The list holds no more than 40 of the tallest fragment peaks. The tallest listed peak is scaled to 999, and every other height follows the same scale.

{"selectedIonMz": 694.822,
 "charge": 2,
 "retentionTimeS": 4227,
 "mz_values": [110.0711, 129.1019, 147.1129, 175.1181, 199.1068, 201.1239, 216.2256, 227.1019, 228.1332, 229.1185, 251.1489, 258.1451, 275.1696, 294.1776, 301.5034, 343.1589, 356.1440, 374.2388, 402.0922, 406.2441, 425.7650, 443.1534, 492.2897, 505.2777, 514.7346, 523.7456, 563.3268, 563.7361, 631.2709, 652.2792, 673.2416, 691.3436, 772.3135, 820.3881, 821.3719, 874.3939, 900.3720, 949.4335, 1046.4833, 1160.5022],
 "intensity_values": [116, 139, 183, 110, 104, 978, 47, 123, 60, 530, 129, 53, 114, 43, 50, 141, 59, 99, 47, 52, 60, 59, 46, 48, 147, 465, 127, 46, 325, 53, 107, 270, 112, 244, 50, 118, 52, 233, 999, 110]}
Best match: DLNPEEGEMVQK
Assignment confidence: almost certain, 99%
Monoisotopic mass: 1387.6289 Da
Share of listed intensity explained: 73%
Bond coverage: 9 of 11
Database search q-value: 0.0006
Source protein: Microtubule actin crosslinking factor 1 (MACF1, A0A8V0Z4R2)
Protein positions: 5841-5852
Peaks accounted for: 147.1129 y1+ | 275.1696 y2+ | 374.2388 y3+ | 505.2777 y4+ | 691.3436 y6+ | 820.3881 y7+ | 949.4335 y8+ | 1046.4833 y9+ | 523.7456 y9++ | 229.1185 b2+ | 343.1589 b3+ | 129.1019 y1-H2O+ | 258.1451 y2-NH3+ | 514.7346 y9-H2O++ | 201.1239 a2+ | 199.1068 internal-PE-CO | 227.1019 internal-PE | 228.1332 internal-LN | 356.1440 internal-PEE

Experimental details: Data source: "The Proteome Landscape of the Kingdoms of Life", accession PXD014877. Sample conditions: organism: Gallus gallus; fraction: high-pH fraction 7. The peptides come from proteins digested with trypsin. Setup: Q Exactive, HCD.